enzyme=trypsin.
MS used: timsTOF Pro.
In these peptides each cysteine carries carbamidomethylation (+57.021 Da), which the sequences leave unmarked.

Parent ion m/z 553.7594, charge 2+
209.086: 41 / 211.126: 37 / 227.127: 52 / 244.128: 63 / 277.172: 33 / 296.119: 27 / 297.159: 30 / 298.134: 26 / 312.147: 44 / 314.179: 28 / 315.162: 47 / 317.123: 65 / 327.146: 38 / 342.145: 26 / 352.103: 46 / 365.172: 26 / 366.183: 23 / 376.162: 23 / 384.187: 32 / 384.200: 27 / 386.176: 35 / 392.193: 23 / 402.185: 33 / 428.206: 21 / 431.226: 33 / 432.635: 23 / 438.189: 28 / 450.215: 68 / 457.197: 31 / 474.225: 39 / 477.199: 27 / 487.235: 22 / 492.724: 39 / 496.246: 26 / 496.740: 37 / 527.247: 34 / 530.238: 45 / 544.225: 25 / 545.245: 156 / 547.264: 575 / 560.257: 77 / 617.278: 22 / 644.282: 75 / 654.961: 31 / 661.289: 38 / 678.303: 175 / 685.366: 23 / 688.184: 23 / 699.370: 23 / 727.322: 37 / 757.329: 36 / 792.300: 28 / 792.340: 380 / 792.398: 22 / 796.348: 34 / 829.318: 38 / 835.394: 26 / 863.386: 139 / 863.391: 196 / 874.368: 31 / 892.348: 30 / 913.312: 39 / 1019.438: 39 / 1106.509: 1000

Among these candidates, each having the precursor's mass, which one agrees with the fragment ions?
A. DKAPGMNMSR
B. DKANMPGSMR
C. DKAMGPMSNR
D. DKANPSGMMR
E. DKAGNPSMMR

B, sequence DKANMPGSMR.

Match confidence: firm, 99%
Fragment assignments:
244.128 b(2)
297.159 b(3)-H2O
298.134 b(3)-NH3
314.179 KAN internal
315.162 b(3)
376.162 y(3)-NH3
450.215 y(4)
487.235 y(9)-H2O 2+
496.246 y(9) 2+
530.238 y(5)-NH3
545.245 precursor-NH3 2+
547.264 y(5)
560.257 b(5)
661.289 y(6)-NH3
678.303 y(6)
792.340 y(7)
863.386 y(8)
1106.509 precursor